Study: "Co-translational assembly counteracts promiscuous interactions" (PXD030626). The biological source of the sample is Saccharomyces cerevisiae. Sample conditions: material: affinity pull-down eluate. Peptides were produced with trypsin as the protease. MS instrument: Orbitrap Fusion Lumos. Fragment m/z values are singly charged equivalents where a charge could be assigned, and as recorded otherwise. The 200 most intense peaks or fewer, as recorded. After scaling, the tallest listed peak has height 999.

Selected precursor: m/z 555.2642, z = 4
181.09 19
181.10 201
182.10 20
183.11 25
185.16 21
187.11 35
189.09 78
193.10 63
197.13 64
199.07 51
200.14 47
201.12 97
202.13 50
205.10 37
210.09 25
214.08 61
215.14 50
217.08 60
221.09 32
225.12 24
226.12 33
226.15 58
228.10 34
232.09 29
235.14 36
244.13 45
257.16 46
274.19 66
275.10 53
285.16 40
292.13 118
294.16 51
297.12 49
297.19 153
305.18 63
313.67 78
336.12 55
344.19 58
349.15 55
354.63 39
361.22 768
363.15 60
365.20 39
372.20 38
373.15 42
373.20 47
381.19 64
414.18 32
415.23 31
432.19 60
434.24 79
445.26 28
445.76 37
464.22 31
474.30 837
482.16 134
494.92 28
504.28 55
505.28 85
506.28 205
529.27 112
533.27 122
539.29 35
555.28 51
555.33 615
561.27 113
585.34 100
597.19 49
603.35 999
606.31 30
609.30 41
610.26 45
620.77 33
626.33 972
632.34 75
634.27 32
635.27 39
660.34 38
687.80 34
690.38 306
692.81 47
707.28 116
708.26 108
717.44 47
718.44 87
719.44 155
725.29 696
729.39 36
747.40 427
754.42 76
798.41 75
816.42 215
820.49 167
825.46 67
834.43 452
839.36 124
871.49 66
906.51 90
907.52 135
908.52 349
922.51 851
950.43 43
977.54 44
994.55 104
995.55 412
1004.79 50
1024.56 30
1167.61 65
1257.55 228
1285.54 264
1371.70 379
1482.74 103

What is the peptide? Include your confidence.
1. KDHNDDPKDGYVSGSEISVR - 99%

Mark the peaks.
internal IS-H2O at 183.11 | internal VS at 187.11 | internal SE-CO at 189.09 | internal GY-CO at 193.10 | internal SE-H2O at 199.07 | internal IS at 201.12 | internal SGS-H2O at 214.08 | internal SE at 217.08 | internal GY at 221.09 | b2-H2O at 226.12 | internal PK at 226.15 | internal SGS at 232.09 | b2 at 244.13 | y2-NH3 at 257.16 | y2 at 274.19 | b5-NH3²⁺ at 297.12 | internal DGY at 336.12 | y3-NH3 at 344.19 | b6-NH3²⁺ at 354.63 | y3 at 361.22 | b6²⁺ at 363.15 | y7-H2O²⁺ at 365.20 | b3 at 381.19 | internal KDGY at 464.22 | y4 at 474.30 | internal DHND at 482.16 | internal PKDGY at 561.27 | y5-H2O at 585.34 | y5 at 603.35 | b5 at 610.26 | b11-H2O²⁺ at 634.27 | internal PKDGYV at 660.34 | y6 at 690.38 | b12²⁺ at 692.81 | b6-H2O at 707.28 | b6-NH3 at 708.26 | b6 at 725.29 | y7-H2O at 729.39 | y7 at 747.40 | y8-H2O at 816.42 | y8 at 834.43 | b8 at 950.43 | a11 at 1257.55 | b11 at 1285.54

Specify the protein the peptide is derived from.
Nucleoporin NUP159 (NUP159, P40477), residues 928 to 947.

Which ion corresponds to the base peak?
Peak m/z 603.35 -> y5: the last 5 residues (EISVR), charge 1+.

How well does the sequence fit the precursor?
The m/z calculates to 555.2647, so the error is -0.9 ppm.